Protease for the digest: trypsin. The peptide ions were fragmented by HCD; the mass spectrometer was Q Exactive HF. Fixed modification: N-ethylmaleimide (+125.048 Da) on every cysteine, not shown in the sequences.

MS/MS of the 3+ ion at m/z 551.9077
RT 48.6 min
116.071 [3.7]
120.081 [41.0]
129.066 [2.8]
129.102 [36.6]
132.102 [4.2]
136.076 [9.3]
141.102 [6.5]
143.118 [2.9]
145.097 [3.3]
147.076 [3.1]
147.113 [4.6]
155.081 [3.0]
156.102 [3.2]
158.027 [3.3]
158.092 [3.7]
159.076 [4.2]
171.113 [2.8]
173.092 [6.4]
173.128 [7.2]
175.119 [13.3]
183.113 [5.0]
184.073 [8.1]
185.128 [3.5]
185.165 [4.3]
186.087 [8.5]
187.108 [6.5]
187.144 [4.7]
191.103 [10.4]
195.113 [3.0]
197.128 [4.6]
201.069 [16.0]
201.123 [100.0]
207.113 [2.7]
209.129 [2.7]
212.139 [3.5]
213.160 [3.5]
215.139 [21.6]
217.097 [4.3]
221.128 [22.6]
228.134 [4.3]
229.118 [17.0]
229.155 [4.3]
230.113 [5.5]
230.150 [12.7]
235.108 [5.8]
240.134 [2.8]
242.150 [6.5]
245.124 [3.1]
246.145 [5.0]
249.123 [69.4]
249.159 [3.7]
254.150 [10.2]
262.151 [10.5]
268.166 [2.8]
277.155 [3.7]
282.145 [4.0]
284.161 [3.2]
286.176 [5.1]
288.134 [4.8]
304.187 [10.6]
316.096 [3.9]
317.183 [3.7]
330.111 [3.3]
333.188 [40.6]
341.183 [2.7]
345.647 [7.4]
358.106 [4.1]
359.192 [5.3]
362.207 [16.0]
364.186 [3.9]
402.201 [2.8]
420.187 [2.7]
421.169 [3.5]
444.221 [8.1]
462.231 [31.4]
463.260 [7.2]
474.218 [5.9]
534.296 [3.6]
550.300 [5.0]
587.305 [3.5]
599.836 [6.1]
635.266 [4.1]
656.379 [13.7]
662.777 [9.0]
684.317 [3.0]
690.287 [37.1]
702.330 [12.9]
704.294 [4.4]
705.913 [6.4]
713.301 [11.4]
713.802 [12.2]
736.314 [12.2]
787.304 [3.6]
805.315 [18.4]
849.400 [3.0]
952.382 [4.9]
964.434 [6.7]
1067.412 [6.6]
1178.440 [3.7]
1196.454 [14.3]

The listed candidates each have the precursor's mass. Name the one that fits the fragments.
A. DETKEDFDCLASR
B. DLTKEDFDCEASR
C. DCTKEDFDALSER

It is B, DLTKEDFDCEASR.

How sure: firm, 99%
Peak annotations: 120.081: immonium F; 158.092: y1-NH3; 159.076: internal-AS; 175.119: y1; 187.144: internal-LT-CO; 197.128: internal-LT-H2O; 201.123: a2; 212.139: internal-TK-H2O; 215.139: internal-LT; 229.118: b2; 230.150: internal-TK; 245.124: y2-NH3; 262.151: y2; 330.111: internal-CE-CO; 333.188: y3; 341.183: internal-TKE-H2O; 345.647: y5++; 358.106: internal-CE; 359.192: internal-TKE; 444.221: y4-H2O; 462.231: y4; 474.218: internal-TKED; 587.305: b5; 662.777: y10++; 684.317: b6-H2O; 690.287: y5; 702.330: b6; 704.294: y11-H2O++; 713.301: y11++; 713.802: y11++ 13C; 787.304: y6-H2O; 805.315: y6; 849.400: b7; 952.382: y7; 964.434: b8; 1067.412: y8; 1178.440: y9-H2O; 1196.454: y9